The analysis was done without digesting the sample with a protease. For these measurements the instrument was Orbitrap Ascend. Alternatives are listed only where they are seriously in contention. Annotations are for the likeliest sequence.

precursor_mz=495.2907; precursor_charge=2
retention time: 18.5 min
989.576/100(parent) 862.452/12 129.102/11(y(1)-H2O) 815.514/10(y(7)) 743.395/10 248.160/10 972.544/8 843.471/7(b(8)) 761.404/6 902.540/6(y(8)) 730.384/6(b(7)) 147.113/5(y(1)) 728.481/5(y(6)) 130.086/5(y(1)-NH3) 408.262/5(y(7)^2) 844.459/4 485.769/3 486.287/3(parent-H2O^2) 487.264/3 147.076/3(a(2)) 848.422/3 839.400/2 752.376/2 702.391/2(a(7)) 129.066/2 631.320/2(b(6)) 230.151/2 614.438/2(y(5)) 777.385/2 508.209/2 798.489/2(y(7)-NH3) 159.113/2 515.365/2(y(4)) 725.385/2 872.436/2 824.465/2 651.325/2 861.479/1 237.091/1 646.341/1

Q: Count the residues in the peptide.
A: 9 residues in total.

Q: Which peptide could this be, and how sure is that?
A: SSSNVRVIK (prob. 0.99)